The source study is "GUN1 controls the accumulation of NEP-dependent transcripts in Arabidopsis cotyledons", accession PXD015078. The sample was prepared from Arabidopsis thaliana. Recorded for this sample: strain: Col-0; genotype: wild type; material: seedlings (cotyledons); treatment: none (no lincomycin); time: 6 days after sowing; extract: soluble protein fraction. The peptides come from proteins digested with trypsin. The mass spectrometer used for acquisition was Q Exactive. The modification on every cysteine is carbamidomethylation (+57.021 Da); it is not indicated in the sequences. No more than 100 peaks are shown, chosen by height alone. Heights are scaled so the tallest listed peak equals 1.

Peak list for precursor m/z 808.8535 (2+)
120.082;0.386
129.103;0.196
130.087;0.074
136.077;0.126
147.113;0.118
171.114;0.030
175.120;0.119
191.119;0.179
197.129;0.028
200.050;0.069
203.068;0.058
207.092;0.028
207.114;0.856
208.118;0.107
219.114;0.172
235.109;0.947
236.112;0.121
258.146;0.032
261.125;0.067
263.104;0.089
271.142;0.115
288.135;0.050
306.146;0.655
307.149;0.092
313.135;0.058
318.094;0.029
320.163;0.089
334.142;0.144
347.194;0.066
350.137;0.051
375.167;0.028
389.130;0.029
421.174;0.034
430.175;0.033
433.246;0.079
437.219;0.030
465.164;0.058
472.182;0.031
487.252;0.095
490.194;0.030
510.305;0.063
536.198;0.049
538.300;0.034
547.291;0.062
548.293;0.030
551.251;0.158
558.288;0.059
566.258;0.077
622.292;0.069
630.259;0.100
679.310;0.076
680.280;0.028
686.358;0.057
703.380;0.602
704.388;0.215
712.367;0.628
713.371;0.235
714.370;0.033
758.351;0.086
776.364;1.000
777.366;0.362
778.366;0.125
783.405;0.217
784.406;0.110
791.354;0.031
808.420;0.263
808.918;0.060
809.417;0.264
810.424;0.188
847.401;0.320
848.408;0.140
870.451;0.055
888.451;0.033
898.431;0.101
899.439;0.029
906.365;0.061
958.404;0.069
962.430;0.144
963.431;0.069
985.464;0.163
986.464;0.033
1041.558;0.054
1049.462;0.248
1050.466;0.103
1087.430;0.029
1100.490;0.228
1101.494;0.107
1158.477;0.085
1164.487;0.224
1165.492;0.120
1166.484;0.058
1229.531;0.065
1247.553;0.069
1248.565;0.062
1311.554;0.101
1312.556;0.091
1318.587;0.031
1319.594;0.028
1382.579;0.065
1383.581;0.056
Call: SFAFDSDAPGAGM[Oxidation]AEK
Est. probability: 0.99
PTMs: oxidation on M13; Molecular formula: C69H101N17O26S; Calculated monoisotopic mass: 1615.6824 Da; Precursor error: +6.2 ppm; Explained intensity: 74%; Bond coverage: 12 of 15; Precursor neutral mass: 1615.692 Da; Residues whose order the peaks leave open: S1-F2, G12-M13, A14-E15
What each peak is: 120.082 -> immonium F, 129.103 -> y1-H2O, 130.087 -> y1-NH3, 147.113 -> y1, 191.119 -> int FA-CO, 203.068 -> int DS, 207.114 -> a2, 208.118 -> a2 isotope, 219.114 -> int FA, 235.109 -> b2, 236.112 -> b2 isotope, 258.146 -> y2-H2O, 263.104 -> int FD, 288.135 -> b3-H2O, 306.146 -> b3, 307.149 -> b3 isotope, 318.094 -> int DSD, 334.142 -> int AFD, 347.194 -> y3, 350.137 -> int FDS, 389.130 -> int DSDA, 421.174 -> int AFDS, 430.175 -> int PGAGM[Oxidation], 465.164 -> int FDSD, 487.252 -> y5-CH4SO, 551.251 -> y5, 558.288 -> y6-CH4SO, 622.292 -> y6, 679.310 -> y7, 712.367 -> y8-CH4SO, 713.371 -> y8-CH4SO isotope, 714.370 -> y8-CH4SO 2nd isotope, 758.351 -> y8-H2O, 776.364 -> y8, 777.366 -> y8 isotope, 778.366 -> y8 2nd isotope, 783.405 -> y9-CH4SO, 784.406 -> y9-CH4SO isotope, 847.401 -> y9, 848.408 -> y9 isotope, 898.431 -> y10-CH4SO, 899.439 -> y10-CH4SO isotope, 962.430 -> y10, 963.431 -> y10 isotope, 985.464 -> y11-CH4SO, 986.464 -> y11-CH4SO isotope, 1049.462 -> y11, 1050.466 -> y11 isotope, 1100.490 -> y12-CH4SO, 1101.494 -> y12-CH4SO isotope, 1164.487 -> y12, 1165.492 -> y12 isotope, 1247.553 -> y13-CH4SO, 1248.565 -> y13-CH4SO isotope, 1311.554 -> y13, 1312.556 -> y13 isotope, 1318.587 -> y14-CH4SO, 1319.594 -> y14-CH4SO isotope